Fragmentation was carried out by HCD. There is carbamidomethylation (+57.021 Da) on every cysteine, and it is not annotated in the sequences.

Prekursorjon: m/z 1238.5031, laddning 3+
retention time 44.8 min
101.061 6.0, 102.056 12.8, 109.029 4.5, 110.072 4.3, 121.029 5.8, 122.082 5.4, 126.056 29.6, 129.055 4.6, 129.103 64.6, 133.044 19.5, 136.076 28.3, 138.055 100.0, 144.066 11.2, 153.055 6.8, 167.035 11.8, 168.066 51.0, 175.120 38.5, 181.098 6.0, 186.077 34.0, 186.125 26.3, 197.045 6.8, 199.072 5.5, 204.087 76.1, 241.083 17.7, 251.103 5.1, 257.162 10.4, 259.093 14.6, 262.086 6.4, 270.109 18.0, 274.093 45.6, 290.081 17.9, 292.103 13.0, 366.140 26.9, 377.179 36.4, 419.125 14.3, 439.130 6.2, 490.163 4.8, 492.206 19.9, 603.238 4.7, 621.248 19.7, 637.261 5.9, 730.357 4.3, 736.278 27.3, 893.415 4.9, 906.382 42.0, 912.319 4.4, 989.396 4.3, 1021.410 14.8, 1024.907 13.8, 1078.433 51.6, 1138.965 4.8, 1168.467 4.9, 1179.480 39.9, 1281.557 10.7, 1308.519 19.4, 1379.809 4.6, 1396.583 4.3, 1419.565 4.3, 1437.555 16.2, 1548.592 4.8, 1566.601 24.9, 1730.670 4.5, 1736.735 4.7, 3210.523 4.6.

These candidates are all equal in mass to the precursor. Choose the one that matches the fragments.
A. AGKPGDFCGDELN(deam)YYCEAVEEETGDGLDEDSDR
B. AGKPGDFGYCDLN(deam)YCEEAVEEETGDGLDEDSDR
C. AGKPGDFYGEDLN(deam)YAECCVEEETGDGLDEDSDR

Answer: B
Ion matches (b and y): 17 for A, 22 for B and 16 for C.

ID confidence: 0.99
Annotated peaks: y(10)+ 1078.433; y(8)+ 906.382; y(11)+ 1179.480; y(1)+ 175.120; y(3)+ 377.179; immonium Y 136.076; y(6)+ 736.278; y(14)+ 1566.601; y(4)+ 492.206; y(5)+ 621.248; immonium C(cam) 133.044; y(12)+ 1308.519; PGD internal 270.109; y(13)+ 1437.555; y(9)+ 1021.410; CEE internal 419.125; b(18)++ 1024.907; immonium E 102.056; b(12)+ 1281.557; b(3)+ 257.162; YCD internal 439.130; PGDFGY internal 637.261; b(11)+ 1168.467; b(9)+ 893.415; y(14)-H2O+ 1548.592; b(20)++ 1138.965; CEEA internal 490.163; y(5)-H2O+ 603.238; y(16)+ 1736.735; b(17)++ 989.396; b(8)+ 730.357; b(13)+ 1396.583; y(13)-H2O+ 1419.565